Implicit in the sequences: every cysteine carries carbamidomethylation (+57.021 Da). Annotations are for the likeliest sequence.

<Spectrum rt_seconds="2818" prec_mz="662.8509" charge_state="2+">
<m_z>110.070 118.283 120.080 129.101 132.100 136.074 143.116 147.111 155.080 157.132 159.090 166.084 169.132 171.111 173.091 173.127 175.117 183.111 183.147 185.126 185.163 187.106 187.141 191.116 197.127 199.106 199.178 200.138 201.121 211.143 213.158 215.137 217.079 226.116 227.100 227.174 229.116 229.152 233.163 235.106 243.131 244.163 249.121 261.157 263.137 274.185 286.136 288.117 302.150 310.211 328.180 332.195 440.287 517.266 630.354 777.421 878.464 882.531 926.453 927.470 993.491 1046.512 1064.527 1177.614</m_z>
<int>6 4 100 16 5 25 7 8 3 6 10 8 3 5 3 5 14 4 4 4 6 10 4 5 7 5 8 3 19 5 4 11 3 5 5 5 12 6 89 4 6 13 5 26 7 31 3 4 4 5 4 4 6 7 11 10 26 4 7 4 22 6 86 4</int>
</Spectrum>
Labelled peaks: 120.08 -> immonium F, 233.16 -> a2, 1064.53 -> y9, 274.19 -> y2, 878.46 -> y7, 261.16 -> b2, 993.49 -> y8, 175.12 -> y1, 630.35 -> y5, 777.42 -> y6, 517.27 -> y4, 157.13 -> int. IA-CO, 1046.51 -> y9-H2O, 249.12 -> int. TF, 185.13 -> int. IA, 288.12 -> int. ADT, 1177.61 -> y10, 332.20 -> b3, 217.08 -> int. DT
Proposed sequence: FIADTFLQDVR, probability 0.99
PTMs: none
Molecular formula: C61H93N15O18
Theoretical neutral mass: 1323.6823 Da
Observed mass: 1323.687 Da
Order taken from the database: Q8-D9

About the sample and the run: Recorded for this sample: organism: human gut metagenome; material: feces (ex vivo cultured gut microbiota). Peptides were generated by digestion with trypsin. Fragment spectra were generated by HCD and measured on Orbitrap Exploris 480.